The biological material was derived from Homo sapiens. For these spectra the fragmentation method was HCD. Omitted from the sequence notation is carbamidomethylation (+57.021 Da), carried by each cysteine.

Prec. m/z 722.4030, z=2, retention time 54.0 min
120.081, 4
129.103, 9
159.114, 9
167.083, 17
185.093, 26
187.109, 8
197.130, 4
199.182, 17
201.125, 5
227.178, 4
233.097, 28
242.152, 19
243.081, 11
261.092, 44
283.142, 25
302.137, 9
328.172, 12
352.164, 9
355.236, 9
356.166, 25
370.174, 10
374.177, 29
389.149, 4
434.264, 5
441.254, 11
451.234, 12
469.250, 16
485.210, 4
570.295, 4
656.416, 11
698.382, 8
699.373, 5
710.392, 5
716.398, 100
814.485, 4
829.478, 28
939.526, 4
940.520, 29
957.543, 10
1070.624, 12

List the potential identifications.
EMLIQLPANSVTK (confident)

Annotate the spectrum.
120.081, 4 [n/a]
129.103, 9 [y1-H2O]
159.114, 9 [int(SV-CO)]
167.083, 17 [n/a]
185.093, 26 [n/a]
187.109, 8 [int(SV)]
197.130, 4 [n/a]
199.182, 17 [int(LI-CO)]
201.125, 5 [int(VT)]
227.178, 4 [int(LI)]
233.097, 28 [a2]
242.152, 19 [int(IQ)]
243.081, 11 [b2-H2O]
261.092, 44 [b2]
283.142, 25 [int(PAN)]
302.137, 9 [n/a]
328.172, 12 [n/a]
352.164, 9 [n/a]
355.236, 9 [int(LIQ)]
356.166, 25 [b3-H2O]
370.174, 10 [int(PANS)]
374.177, 29 [b3]
389.149, 4 [n/a]
434.264, 5 [y4]
441.254, 11 [n/a]
451.234, 12 [n/a]
469.250, 16 [b4-H2O]
485.210, 4 [n/a]
570.295, 4 [int(PANSVT)]
656.416, 11 [n/a]
698.382, 8 [y7-H2O]
699.373, 5 [y7-NH3]
710.392, 5 [b6-H2O]
716.398, 100 [y7]
814.485, 4 [n/a]
829.478, 28 [y8]
939.526, 4 [y9-H2O]
940.520, 29 [y9-NH3]
957.543, 10 [y9]
1070.624, 12 [y10]